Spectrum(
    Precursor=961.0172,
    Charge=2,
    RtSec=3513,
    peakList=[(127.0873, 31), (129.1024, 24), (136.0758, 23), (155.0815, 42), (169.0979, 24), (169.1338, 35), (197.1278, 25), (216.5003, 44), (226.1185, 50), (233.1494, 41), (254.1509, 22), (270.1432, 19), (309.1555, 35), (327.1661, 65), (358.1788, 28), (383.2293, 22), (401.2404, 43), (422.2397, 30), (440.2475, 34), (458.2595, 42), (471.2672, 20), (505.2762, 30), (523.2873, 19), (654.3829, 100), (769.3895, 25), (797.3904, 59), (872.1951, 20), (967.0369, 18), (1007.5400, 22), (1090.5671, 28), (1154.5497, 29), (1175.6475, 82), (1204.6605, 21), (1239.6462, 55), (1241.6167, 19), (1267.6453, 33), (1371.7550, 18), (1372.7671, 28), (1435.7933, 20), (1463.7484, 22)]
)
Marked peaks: [(233.15, "y2 +TL"), (401.24, "y4 +PA"), (458.26, "y5 +G"), (654.38, "y7 +PV"), (226.12, "b3 +GAP"), (797.39, "b9"), (1007.54, "b11 +PI"), (1154.55, "b12 +M[+15.9949]"), (1267.65, "b13 +I"), (1463.75, "b15 +PV"), (383.23, "y4-18"), (440.25, "y5-18"), (1090.57, "b12-64"), (769.39, "a9"), (1239.65, "a13"), (254.15, "int. PVG"), (270.14, "int. PAT"), (327.17, "int. TGAP"), (358.18, "int. PIM[+15.9949]"), (422.24, "int. PVGPA"), (523.29, "int. PVGPAT")]
Peptide candidates:
- GAPARDTGAPIM[+15.9949]IPVGPATL (high, 90%)
Modified residues: oxidation on M12
Molecular formula: C84H141N23O26S
Calculated mass: 1920.0139 Da
Precursor error: +3.1 ppm
Matched intensity: 59%
Bond coverage: 8 of 19
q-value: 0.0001
Protein match: ATP synthase subunit beta (ALT_6873, A0AAN4PNT8)
Location: 111-130
Observed mass: 1920.020 Da
Termini: one end was not made by the enzyme
Residues whose order the peaks leave open: G1-P3, A4-A9, P10-I11, P14-V15, P17-A18, T19-L20

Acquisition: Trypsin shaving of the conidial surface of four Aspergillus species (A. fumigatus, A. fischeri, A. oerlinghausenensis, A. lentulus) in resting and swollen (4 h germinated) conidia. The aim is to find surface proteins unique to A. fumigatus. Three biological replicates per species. The sample: material: conidial surface peptides (trypsin shaving); medium: potato dextrose agar. Protease used: trypsin. The mass spectrometer was Q Exactive HF.